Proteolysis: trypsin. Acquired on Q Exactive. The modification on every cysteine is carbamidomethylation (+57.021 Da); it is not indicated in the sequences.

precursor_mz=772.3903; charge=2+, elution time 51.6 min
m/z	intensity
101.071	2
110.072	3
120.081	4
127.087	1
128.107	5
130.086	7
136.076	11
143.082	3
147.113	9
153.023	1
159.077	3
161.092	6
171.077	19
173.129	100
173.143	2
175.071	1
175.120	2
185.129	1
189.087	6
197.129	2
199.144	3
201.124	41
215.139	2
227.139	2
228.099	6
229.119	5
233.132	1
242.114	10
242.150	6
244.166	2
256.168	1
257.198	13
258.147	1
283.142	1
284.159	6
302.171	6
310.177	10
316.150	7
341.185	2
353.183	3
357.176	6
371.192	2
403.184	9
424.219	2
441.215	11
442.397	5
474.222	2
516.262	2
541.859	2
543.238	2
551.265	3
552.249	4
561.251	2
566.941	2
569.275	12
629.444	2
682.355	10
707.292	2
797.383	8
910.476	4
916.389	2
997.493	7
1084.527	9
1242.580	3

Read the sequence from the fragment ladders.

Precursor record: m/z 772.3903 | charge 2+ | neutral mass 1542.766 Da.

Reading the y ions from the C-terminus, with water plus a proton (19.018) as the start:
y1 147.113: +128.095 = K
y2 310.177: +163.064 = Y
y3 441.215: +131.038 = M
y4 569.275: +128.060 = Q
y5 682.355: +113.080 = L/I
y6 797.383: +115.028 = D
y7 910.476: +113.093 = L/I
y8 997.493: +87.017 = S
y9 1084.527: +87.034 = S
y11 1242.580: +158.053 = maybe A + S, or G + T; order not shown
Whole peptide (MH+) minus the last y ion: 301.19 = a gap, left open

We read the b series from the N-terminus, starting from a proton (1.007):
b2 201.124: +200.117 = maybe L/I + S, or T + V; order not shown
b3 302.171: +101.047 = T

These singly charged ions give only part of the sequence: [gap 200.117]T[gap 158.053]SSLDLQMYK. L stands for leucine or isoleucine, which have the same mass.

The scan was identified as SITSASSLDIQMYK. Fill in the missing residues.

200.117 Da is SI, whose residues add up to 200.116.
158.053 Da is SA, whose residues add up to 158.069.
Calculated mass 1542.760 Da; observed 1542.766 Da.

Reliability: secure, 99%
Assignments:
mz,ion
101.071,immonium Q
130.086,y1-NH3
136.076,immonium Y
147.113,y1
159.077,int SA
161.092,int TS-CO
171.077,int TS-H2O
173.129,a2
175.071,int SS
189.087,int TS
197.129,int IT-H2O
201.124,b2
215.139,int IT
229.119,int LD
242.150,int IQ
284.159,b3-H2O
302.171,b3
310.177,y2
316.150,int SLD
357.176,int DIQ
371.192,b4-H2O
403.184,int SSLD
441.215,y3
551.265,y4-H2O
552.249,y4-NH3
569.275,y4
682.355,y5
797.383,y6
910.476,y7
997.493,y8
1084.527,y9
1242.580,y11